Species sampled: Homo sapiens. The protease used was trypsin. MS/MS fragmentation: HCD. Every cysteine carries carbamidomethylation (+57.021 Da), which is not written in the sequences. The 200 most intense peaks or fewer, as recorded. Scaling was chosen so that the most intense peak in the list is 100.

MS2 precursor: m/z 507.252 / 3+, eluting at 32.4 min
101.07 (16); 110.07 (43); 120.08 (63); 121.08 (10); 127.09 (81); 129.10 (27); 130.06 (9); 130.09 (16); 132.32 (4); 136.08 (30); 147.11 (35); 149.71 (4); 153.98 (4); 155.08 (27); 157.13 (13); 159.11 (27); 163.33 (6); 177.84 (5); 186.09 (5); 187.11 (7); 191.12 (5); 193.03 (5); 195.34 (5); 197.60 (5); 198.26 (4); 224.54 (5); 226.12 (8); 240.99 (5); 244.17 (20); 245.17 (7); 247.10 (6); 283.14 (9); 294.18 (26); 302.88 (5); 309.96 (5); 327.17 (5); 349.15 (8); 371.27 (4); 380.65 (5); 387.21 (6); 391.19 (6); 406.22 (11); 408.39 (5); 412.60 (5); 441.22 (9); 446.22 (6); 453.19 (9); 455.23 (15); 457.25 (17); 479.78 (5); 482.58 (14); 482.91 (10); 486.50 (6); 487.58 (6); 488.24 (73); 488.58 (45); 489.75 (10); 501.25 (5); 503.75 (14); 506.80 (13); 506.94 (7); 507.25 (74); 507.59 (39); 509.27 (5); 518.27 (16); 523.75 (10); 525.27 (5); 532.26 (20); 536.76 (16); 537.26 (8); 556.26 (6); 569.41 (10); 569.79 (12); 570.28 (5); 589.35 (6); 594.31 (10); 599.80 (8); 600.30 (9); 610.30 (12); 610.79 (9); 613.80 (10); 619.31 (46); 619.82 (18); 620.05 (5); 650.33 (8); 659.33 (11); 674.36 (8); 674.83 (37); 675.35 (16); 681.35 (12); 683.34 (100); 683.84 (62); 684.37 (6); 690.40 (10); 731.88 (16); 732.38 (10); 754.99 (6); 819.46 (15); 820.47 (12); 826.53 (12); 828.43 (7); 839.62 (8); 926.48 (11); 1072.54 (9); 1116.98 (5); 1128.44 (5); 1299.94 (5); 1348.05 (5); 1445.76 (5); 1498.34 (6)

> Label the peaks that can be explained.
[(147.11, "y_1"), (294.18, "y_2"), (457.25, "y_3"), (594.31, "y_4"), (569.79, "y_8++"), (619.31, "y_9++"), (683.34, "y_10++"), (731.88, "y_11++"), (488.24, "y_11+++"), (155.08, "b_2"), (283.14, "b_3"), (327.17, "b_6++"), (532.26, "b_9++"), (613.80, "b_10++"), (129.10, "y_1-H2O"), (130.09, "y_1-NH3"), (610.30, "y_9-H2O++"), (610.79, "y_9-NH3++"), (674.83, "y_10-NH3++"), (523.75, "b_9-NH3++"), (127.09, "a_2"), (501.25, "prec-H2O+++"), (226.12, "int. PQ"), (101.07, "immonium Q"), (110.07, "immonium H"), (120.08, "immonium F"), (136.08, "immonium Y"), (121.08, "immonium F isotope"), (488.58, "y_11+++ isotope"), (570.28, "y_8++ isotope"), (683.84, "y_10++ isotope"), (732.38, "y_11++ isotope")]

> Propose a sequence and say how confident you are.
GPQVRDWSHYFK
How sure: confident